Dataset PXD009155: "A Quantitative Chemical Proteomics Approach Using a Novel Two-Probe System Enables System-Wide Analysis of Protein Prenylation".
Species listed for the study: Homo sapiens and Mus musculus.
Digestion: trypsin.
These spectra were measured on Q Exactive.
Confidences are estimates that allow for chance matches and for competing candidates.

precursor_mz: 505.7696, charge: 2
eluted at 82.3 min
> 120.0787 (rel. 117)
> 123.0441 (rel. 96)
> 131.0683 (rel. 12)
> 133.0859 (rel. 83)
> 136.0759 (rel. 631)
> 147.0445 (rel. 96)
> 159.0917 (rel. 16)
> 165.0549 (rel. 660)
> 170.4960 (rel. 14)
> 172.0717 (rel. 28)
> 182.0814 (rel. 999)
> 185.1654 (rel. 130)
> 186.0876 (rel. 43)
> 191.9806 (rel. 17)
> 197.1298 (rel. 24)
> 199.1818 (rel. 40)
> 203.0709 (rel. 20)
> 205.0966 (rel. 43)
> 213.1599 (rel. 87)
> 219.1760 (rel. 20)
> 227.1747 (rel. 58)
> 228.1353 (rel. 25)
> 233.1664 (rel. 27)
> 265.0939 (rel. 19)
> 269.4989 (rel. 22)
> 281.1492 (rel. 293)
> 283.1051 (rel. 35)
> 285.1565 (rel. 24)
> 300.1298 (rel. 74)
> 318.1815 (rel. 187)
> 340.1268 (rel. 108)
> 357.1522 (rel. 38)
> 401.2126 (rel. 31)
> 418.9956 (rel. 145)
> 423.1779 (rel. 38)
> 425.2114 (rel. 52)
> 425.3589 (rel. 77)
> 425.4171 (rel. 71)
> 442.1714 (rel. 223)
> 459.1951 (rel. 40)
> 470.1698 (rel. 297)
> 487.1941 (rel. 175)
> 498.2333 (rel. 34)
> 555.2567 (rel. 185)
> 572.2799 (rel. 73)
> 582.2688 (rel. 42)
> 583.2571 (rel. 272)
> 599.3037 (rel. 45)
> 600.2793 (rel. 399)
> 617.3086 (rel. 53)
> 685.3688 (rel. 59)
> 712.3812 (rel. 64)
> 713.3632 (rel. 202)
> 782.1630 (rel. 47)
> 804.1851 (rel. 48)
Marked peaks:
182.0814 → y(1)
136.0759 → imm. Y
600.2793 → b(6)-NH3
281.1492 → y(2)
713.3632 → b(7)-NH3
318.1815 → internal GFI
487.1941 → b(5)-NH3
185.1654 → internal LV-CO
120.0787 → imm. F
340.1268 → b(4)-NH3
213.1599 → internal LV
300.1298 → b(3)
712.3812 → b(7)-H2O
227.1747 → internal IL
617.3086 → b(6)
186.0876 → internal GQ
205.0966 → internal GF
199.1818 → internal IL-CO
357.1522 → b(4)
283.1051 → b(3)-NH3
172.0717 → b(2)
Best match: NGQGFILVY
Estimated confidence: very high
PTMs: none | Elemental formula: C48H71N11O13 | Calculated monoisotopic mass: 1009.5233 Da | Mass error: +1.4 ppm | Backbone bonds with an ion: 6 of 8 | Termini: one end was not made by the enzyme